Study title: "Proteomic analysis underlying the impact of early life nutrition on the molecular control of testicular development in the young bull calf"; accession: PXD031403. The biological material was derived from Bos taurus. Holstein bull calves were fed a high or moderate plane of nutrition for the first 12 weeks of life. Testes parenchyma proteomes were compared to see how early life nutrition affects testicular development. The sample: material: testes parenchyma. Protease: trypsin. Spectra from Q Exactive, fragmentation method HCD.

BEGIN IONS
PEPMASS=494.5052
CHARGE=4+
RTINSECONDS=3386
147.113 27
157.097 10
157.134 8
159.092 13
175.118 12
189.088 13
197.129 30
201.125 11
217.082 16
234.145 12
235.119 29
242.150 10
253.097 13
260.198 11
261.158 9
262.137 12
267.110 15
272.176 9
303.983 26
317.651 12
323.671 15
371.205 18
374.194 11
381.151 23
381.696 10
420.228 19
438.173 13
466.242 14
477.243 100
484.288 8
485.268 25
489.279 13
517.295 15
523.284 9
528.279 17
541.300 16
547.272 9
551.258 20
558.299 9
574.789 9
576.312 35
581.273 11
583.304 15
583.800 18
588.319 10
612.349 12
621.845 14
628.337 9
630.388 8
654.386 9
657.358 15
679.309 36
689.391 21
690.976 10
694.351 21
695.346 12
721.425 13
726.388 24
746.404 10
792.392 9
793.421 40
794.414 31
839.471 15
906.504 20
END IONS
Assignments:
ion	m/z
y1	147.113
y2	234.145
y3	371.205
b3	381.151
b4	438.173
internal QLHS	466.242
y4	484.288
y9(2+)	528.279
b5	551.258
y10-H2O(2+)	583.304
y10-NH3(2+)	583.800
y5	612.349
b6	679.309
y6	726.388
b7	792.392
y7	839.471
Peptide: DQHGLQLQSEINQLHSK
Est. probability: 99%
Elemental formula: C83H135N27O29
Error: -0.1 ppm
Share of listed intensity explained: 26%
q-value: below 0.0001
Taxon: Bos taurus
Order not shown by the fragments: D1-H3, S9-E10